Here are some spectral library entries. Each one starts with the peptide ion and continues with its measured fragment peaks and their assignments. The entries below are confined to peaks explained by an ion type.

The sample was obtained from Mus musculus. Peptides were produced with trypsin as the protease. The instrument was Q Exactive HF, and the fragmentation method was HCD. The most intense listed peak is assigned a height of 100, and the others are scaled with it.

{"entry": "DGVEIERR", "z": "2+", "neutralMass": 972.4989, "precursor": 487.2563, "Mz": [72.081, 84.045, 86.097, 88.039, 102.055, 112.087, 129.102, 145.060, 157.097, 173.056, 175.119, 201.123, 215.139, 229.118, 243.133, 244.130, 272.125, 286.140, 287.177, 313.209, 314.191, 331.220, 351.697, 399.232, 401.164, 401.234, 420.742, 429.743, 443.234, 460.260, 478.253, 478.750, 556.322, 684.369, 685.364, 702.383], "i": [31, 2, 14, 2, 4, 7, 55, 2, 4, 4, 31, 8, 3, 2, 2, 11, 8, 2, 13, 3, 3, 17, 5, 2, 7, 4, 2, 100, 5, 2, 7, 8, 7, 2, 11, 5], "assignment": ["immonium V", "immonium E-H2O", "immonium L/I", "a_1", "immonium E", "immonium R-NH3", "internal-GV-CO", "a_2", "internal-GV", "b_2", "y_1", "internal-VE-CO", "internal-EI-CO", "internal-VE", "internal-EI", "a_3", "b_3", "internal-GVE", "y_4²⁺", "y_2-H2O", "y_2-NH3", "y_2", "y_5²⁺", "internal-IER", "b_4", "y_6²⁺", "y_7-H2O²⁺", "y_7²⁺", "y_3-NH3", "y_3", "precursor-H2O²⁺", "precursor-NH3²⁺", "y_4-NH3", "y_5-H2O", "y_5-NH3", "y_5"]}
ID confidence: 99%